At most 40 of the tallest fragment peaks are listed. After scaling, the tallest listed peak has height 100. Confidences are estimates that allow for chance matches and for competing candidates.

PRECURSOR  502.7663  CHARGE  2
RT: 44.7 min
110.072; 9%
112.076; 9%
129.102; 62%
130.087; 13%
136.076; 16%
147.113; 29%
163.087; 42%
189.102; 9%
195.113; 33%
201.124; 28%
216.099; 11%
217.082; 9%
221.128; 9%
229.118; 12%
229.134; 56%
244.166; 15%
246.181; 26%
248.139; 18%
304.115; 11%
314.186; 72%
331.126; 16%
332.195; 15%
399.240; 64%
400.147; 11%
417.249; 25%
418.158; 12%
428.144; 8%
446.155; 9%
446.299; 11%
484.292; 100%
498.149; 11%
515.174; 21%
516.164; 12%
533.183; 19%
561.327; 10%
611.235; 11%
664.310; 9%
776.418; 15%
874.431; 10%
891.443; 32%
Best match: IDNTDSIVK
Match confidence: 0.99
Formula: C42H73N11O17; Calculated mass: 1003.5186 Da; Share of listed intensity explained: 33%; Backbone bonds with an ion: 6 of 8; Organism: Homo sapiens; Precursor neutral mass: 1003.518 Da; Order not shown by the fragments: N3-T4, S6-I7
Ions assigned:
110.072; 9% (n/a)
112.076; 9% (n/a)
129.102; 62% (y1-H2O)
130.087; 13% (y1-NH3)
136.076; 16% (n/a)
147.113; 29% (y1)
163.087; 42% (n/a)
189.102; 9% (n/a)
195.113; 33% (n/a)
201.124; 28% (a2)
216.099; 11% (n/a)
217.082; 9% (n/a)
221.128; 9% (n/a)
229.118; 12% (b2)
229.134; 56% (n/a)
244.166; 15% (n/a)
246.181; 26% (y2)
248.139; 18% (n/a)
304.115; 11% (int TDS)
314.186; 72% (n/a)
331.126; 16% (int DNT)
332.195; 15% (n/a)
399.240; 64% (n/a)
400.147; 11% (n/a)
417.249; 25% (n/a)
418.158; 12% (int NTDS)
428.144; 8% (n/a)
446.155; 9% (int DNTD)
446.299; 11% (y4)
484.292; 100% (n/a)
498.149; 11% (n/a)
515.174; 21% (n/a)
516.164; 12% (n/a)
533.183; 19% (n/a)
561.327; 10% (y5)
611.235; 11% (n/a)
664.310; 9% (n/a)
776.418; 15% (y7)
874.431; 10% (y8-NH3)
891.443; 32% (y8)

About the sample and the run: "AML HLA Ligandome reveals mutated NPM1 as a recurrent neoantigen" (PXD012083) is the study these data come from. The sample was obtained from Homo sapiens. Sample conditions: material: peripheral blood mononuclear cells; clinical group: acute myeloid leukemia; extract: HLA-bound peptides (immunoprecipitation). No protease was used to prepare these peptides. Fragmentation | HCD.